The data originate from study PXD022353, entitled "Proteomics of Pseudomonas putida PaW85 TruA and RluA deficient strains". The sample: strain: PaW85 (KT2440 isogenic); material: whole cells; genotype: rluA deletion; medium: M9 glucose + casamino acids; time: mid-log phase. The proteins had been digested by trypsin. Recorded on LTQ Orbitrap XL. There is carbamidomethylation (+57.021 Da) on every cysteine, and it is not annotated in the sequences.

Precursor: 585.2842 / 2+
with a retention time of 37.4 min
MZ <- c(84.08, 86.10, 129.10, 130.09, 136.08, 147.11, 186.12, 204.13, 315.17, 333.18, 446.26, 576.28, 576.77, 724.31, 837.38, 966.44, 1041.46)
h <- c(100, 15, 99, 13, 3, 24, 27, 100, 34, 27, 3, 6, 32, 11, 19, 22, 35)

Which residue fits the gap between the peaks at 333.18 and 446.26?
The observed gap, 113.08, agrees with the residue mass of leucine or isoleucine (L/I), 113.08.

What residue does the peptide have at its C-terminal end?
Lysine, K.

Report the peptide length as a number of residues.
Number of residues: 10.

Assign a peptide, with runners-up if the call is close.
#1 KGSQCYIEGK (confidence 0.99)

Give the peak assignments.
147.11 is y1 | 204.13 is y2 | 333.18 is y3 | 446.26 is y4 | 1041.46 is y9 | 186.12 is b2 | 724.31 is b6 | 837.38 is b7 | 966.44 is b8 | 129.10 is y1-H2O | 130.09 is y1-NH3 | 315.17 is y3-H2O | 576.28 is precursor-H2O 2+ | 576.77 is precursor-NH3 2+ | 84.08 is Imm-K-NH3 | 86.10 is Imm-L/I | 136.08 is Imm-Y

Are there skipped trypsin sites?
The enzyme failed to cut after K1, giving a count of 1.

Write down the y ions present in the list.
y1, y2, y3, y4 and y9.